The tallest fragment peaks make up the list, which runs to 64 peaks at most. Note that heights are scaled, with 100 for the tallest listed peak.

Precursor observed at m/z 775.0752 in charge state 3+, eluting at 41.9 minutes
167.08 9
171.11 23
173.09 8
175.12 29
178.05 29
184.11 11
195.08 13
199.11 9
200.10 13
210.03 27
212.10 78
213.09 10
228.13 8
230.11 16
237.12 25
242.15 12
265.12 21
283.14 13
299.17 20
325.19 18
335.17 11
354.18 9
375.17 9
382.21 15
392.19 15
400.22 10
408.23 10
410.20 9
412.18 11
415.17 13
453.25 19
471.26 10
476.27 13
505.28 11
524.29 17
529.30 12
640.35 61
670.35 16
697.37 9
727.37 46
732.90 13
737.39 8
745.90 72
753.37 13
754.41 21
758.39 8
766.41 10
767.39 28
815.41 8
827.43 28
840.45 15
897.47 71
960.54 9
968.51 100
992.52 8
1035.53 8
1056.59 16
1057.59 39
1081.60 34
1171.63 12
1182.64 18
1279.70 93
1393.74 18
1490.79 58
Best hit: GLQTAAGAYPNPTIAGLGGHGMLR
Probability: 0.99
Mods: none; Share of listed intensity explained: 69%; Bond coverage: 16 of 23; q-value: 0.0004; Species: Candidatus Nitrospira; Precursor neutral mass: 2322.204 Da
Fragment assignments: y10 (968.51), y13 (1279.70), internal PN (212.10), y15²⁺ (745.90), y9 (897.47), y13²⁺ (640.35), y15 (1490.79), y7 (727.37), y11 (1081.60), y1 (175.12), y16²⁺ (827.43), b2 (171.11), b3 (299.17), b5-H2O (453.25), y14 (1393.74), y12 (1182.64), b6-H2O (524.29), internal QT (230.11), b8 (670.35), b4-H2O (382.21), y8 (840.45), internal AAG (200.10), y4 (476.27), internal LQ (242.15), internal PN-CO (184.11), b4 (400.22), b5 (471.26), internal PT (199.11), y14²⁺ (697.37), internal YPN (375.17), internal PNPT (410.20), y15-NH3²⁺ (737.39), b9-H2O (815.41), internal GLG (228.13), internal TA (173.09)

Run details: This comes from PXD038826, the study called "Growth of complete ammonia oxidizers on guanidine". The material is from Candidatus Nitrospira inopinata. The proteins had been digested by trypsin. Peptides were fragmented with HCD and the spectra were recorded on Q Exactive HF.